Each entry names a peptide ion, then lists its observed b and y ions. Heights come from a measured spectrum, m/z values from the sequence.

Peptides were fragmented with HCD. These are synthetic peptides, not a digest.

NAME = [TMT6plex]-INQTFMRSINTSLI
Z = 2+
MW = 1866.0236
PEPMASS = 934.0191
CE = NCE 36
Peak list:
m/z 245.19, ab 128, assignment y2; m/z 343.25, ab 808, assignment b1; m/z 457.30, ab 298, assignment b2; m/z 560.81, ab 213, assignment b7^2+; m/z 585.36, ab 149, assignment b3; m/z 604.33, ab 128, assignment b8^2+; m/z 660.87, ab 85, assignment b9^2+; m/z 686.40, ab 276, assignment b4
m/z 717.89, ab 255, assignment b10^2+; m/z 768.41, ab 404, assignment b11^2+; m/z 811.93, ab 999, assignment b12^2+; m/z 833.47, ab 404, assignment b5; m/z 868.47, ab 744, assignment b13^2+; m/z 903.53, ab 128, assignment y8; m/z 964.51, ab 191, assignment b6; m/z 1034.57, ab 85, assignment y9
m/z 1120.61, ab 85, assignment b7; m/z 1282.68, ab 106, assignment y11; m/z 1410.74, ab 106, assignment y12; m/z 1524.78, ab 255, assignment y13

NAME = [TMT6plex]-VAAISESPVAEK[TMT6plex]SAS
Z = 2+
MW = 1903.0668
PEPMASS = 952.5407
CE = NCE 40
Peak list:
m/z 329.24, ab 739, assignment b1; m/z 400.28, ab 909, assignment b2; m/z 471.31, ab 999, assignment b3; m/z 584.40, ab 440, assignment b4; m/z 621.38, ab 280, assignment y4; m/z 671.43, ab 290, assignment b5; m/z 750.42, ab 230, assignment y5; m/z 800.47, ab 310, assignment b6
m/z 820.98, ab 70, assignment b12^2+; m/z 821.46, ab 310, assignment y6; m/z 864.50, ab 80, assignment b13^2+; m/z 887.50, ab 330, assignment b7; m/z 920.53, ab 60, assignment y7; m/z 1017.58, ab 340, assignment y8; m/z 1083.62, ab 100, assignment b9; m/z 1104.61, ab 200, assignment y9
m/z 1283.70, ab 90, assignment b11; m/z 1320.68, ab 180, assignment y11

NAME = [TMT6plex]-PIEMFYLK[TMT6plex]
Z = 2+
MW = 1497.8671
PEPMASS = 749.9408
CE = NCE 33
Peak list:
m/z 327.22, ab 50, assignment b1; m/z 376.28, ab 939, assignment y1; m/z 440.31, ab 629, assignment b2; m/z 489.36, ab 589, assignment y2; m/z 569.35, ab 999, assignment b3; m/z 652.42, ab 619, assignment y3; m/z 700.39, ab 609, assignment b4; m/z 799.49, ab 629, assignment y4
m/z 847.46, ab 579, assignment b5; m/z 930.53, ab 619, assignment y5; m/z 1010.52, ab 480, assignment b6; m/z 1059.57, ab 440, assignment y6; m/z 1123.61, ab 360, assignment b7; m/z 1172.66, ab 130, assignment y7

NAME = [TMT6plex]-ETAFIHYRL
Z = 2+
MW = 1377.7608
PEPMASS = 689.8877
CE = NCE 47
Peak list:
m/z 288.20, ab 90, assignment y2; m/z 359.21, ab 320, assignment b1; m/z 451.27, ab 100, assignment y3; m/z 460.26, ab 280, assignment b2; m/z 464.76, ab 20, assignment b6^2+; m/z 531.30, ab 859, assignment b3; m/z 588.33, ab 130, assignment y4; m/z 678.37, ab 999, assignment b4
m/z 701.41, ab 20, assignment y5; m/z 791.45, ab 260, assignment b5; m/z 919.51, ab 20, assignment y7; m/z 1020.56, ab 40, assignment y8

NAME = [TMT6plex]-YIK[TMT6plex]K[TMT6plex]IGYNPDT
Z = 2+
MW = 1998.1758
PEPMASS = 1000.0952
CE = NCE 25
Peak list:
m/z 332.15, ab 50, assignment y3; m/z 393.23, ab 30, assignment b1; m/z 446.19, ab 20, assignment y4; m/z 506.32, ab 20, assignment b2; m/z 667.46, ab 160, assignment b5^2+; m/z 695.97, ab 50, assignment b6^2+; m/z 777.50, ab 140, assignment b7^2+; m/z 779.36, ab 10, assignment y7
m/z 803.98, ab 20, assignment y10^2+; m/z 834.53, ab 689, assignment b8^2+; m/z 863.58, ab 20, assignment b3; m/z 883.05, ab 30, assignment b9^2+; m/z 940.57, ab 999, assignment b10^2+; m/z 1136.61, ab 20, assignment y8; m/z 1220.83, ab 10, assignment b4; m/z 1333.92, ab 10, assignment b5
m/z 1493.87, ab 10, assignment y9; m/z 1554.00, ab 10, assignment b7; m/z 1606.96, ab 10, assignment y10

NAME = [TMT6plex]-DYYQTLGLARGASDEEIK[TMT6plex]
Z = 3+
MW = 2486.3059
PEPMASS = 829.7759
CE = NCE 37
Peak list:
m/z 345.20, ab 720, assignment b1; m/z 376.28, ab 999, assignment y1; m/z 489.36, ab 411, assignment y2; m/z 508.26, ab 309, assignment b2; m/z 618.40, ab 206, assignment y3; m/z 671.32, ab 191, assignment b3; m/z 705.88, ab 118, assignment b10^2+; m/z 737.91, ab 73, assignment y12^2+
m/z 747.45, ab 558, assignment y4; m/z 769.91, ab 73, assignment b12^2+; m/z 794.45, ab 103, assignment y13^2+; m/z 799.38, ab 323, assignment b4; m/z 844.97, ab 132, assignment y14^2+; m/z 862.47, ab 103, assignment y5; m/z 870.94, ab 632, assignment b14^2+; m/z 900.43, ab 323, assignment b5
m/z 935.46, ab 88, assignment b15^2+; m/z 949.50, ab 176, assignment y6; m/z 990.53, ab 103, assignment y16^2+; m/z 999.98, ab 235, assignment b16^2+; m/z 1013.51, ab 103, assignment b6; m/z 1020.54, ab 73, assignment y7; m/z 1056.53, ab 118, assignment b17^2+; m/z 1070.54, ab 220, assignment b7
m/z 1072.07, ab 279, assignment y17^2+; m/z 1077.56, ab 338, assignment y8

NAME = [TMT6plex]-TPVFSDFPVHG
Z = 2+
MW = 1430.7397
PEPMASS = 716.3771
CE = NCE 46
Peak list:
m/z 213.10, ab 969, assignment y2; m/z 312.17, ab 40, assignment y3; m/z 331.22, ab 679, assignment b1; m/z 409.22, ab 40, assignment y4; m/z 428.27, ab 30, assignment b2; m/z 527.34, ab 639, assignment b3; m/z 556.29, ab 20, assignment y5; m/z 674.41, ab 220, assignment b4
m/z 761.44, ab 80, assignment b5; m/z 876.47, ab 999, assignment b6; m/z 1023.53, ab 80, assignment b7; m/z 1120.59, ab 10, assignment b8

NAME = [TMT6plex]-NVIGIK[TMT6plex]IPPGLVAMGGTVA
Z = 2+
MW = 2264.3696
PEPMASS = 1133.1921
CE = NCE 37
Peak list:
m/z 189.12, ab 40, assignment y2; m/z 344.21, ab 270, assignment b1; m/z 443.28, ab 405, assignment b2; m/z 535.25, ab 27, assignment y6; m/z 556.37, ab 310, assignment b3; m/z 613.39, ab 243, assignment b4; m/z 724.47, ab 418, assignment b10^2+; m/z 726.47, ab 270, assignment b5
m/z 781.02, ab 796, assignment b11^2+; m/z 830.55, ab 864, assignment b12^2+; m/z 866.07, ab 904, assignment b13^2+; m/z 931.59, ab 189, assignment b14^2+; m/z 960.10, ab 162, assignment b15^2+; m/z 972.52, ab 40, assignment y11; m/z 988.61, ab 162, assignment b16^2+; m/z 1039.13, ab 148, assignment b17^2+
m/z 1069.57, ab 445, assignment y12; m/z 1083.73, ab 999, assignment b6; m/z 1196.81, ab 904, assignment b7

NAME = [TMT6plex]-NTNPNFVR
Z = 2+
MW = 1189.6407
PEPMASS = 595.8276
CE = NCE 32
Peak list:
m/z 175.12, ab 889, assignment y1; m/z 274.19, ab 60, assignment y2; m/z 344.21, ab 260, assignment b1; m/z 421.26, ab 50, assignment y3; m/z 445.26, ab 130, assignment b2; m/z 559.30, ab 999, assignment b3; m/z 632.35, ab 390, assignment y5; m/z 656.36, ab 40, assignment b4
m/z 746.39, ab 210, assignment y6; m/z 770.40, ab 679, assignment b5; m/z 847.44, ab 410, assignment y7; m/z 917.47, ab 649, assignment b6; m/z 1016.54, ab 549, assignment b7

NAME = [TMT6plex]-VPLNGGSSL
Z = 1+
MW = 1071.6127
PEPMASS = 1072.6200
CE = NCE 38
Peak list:
m/z 219.13, ab 50, assignment y2; m/z 306.17, ab 10, assignment y3; m/z 329.24, ab 999, assignment b1; m/z 420.21, ab 20, assignment y5; m/z 426.29, ab 140, assignment b2; m/z 534.25, ab 30, assignment y6; m/z 539.38, ab 90, assignment b3; m/z 647.34, ab 10, assignment y7
m/z 653.42, ab 70, assignment b4; m/z 710.44, ab 30, assignment b5; m/z 744.39, ab 120, assignment y8; m/z 767.46, ab 30, assignment b6; m/z 854.49, ab 20, assignment b7

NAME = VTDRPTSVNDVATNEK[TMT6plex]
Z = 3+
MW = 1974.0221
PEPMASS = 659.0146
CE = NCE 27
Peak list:
m/z 360.71, ab 182, assignment y4^2+; m/z 376.28, ab 363, assignment y1; m/z 505.32, ab 363, assignment y2; m/z 543.26, ab 999, assignment b10^2+; m/z 592.80, ab 272, assignment b11^2+; m/z 619.36, ab 545, assignment y3; m/z 628.32, ab 182, assignment b12^2+; m/z 670.35, ab 91, assignment b6
m/z 720.41, ab 636, assignment y4; m/z 791.45, ab 454, assignment y5; m/z 856.45, ab 91, assignment b8; m/z 1085.52, ab 363, assignment b10; m/z 1184.59, ab 182, assignment b11; m/z 1255.63, ab 91, assignment b12

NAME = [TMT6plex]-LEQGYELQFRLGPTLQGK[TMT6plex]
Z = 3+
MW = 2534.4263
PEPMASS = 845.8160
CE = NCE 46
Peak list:
m/z 343.25, ab 999, assignment b1; m/z 376.28, ab 390, assignment y1; m/z 433.30, ab 729, assignment y2; m/z 472.30, ab 829, assignment b2; m/z 561.36, ab 420, assignment y3; m/z 600.36, ab 390, assignment b3; m/z 657.38, ab 609, assignment b4; m/z 674.44, ab 180, assignment y4
m/z 820.44, ab 340, assignment b5; m/z 872.54, ab 110, assignment y6; m/z 929.56, ab 90, assignment y7; m/z 931.50, ab 30, assignment b14^2+; m/z 949.48, ab 519, assignment b6; m/z 1042.65, ab 50, assignment y8; m/z 1062.57, ab 140, assignment b7; m/z 1190.63, ab 100, assignment b8

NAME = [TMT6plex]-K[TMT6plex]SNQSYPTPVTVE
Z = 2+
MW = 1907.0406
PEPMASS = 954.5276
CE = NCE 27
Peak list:
m/z 148.06, ab 40, assignment y1; m/z 247.13, ab 40, assignment y2; m/z 348.18, ab 110, assignment y3; m/z 544.30, ab 539, assignment y5; m/z 583.83, ab 519, assignment b6^2+; m/z 587.43, ab 50, assignment b1; m/z 632.36, ab 80, assignment b7^2+; m/z 645.35, ab 20, assignment y6
m/z 682.88, ab 999, assignment b8^2+; m/z 731.41, ab 70, assignment b9^2+; m/z 742.40, ab 250, assignment y7; m/z 780.94, ab 949, assignment b10^2+; m/z 788.50, ab 30, assignment b3; m/z 831.47, ab 639, assignment b11^2+; m/z 881.00, ab 300, assignment b12^2+; m/z 905.46, ab 40, assignment y8
m/z 916.56, ab 60, assignment b4; m/z 1003.59, ab 120, assignment b5; m/z 1166.66, ab 430, assignment b6; m/z 1364.76, ab 260, assignment b8; m/z 1560.88, ab 30, assignment b10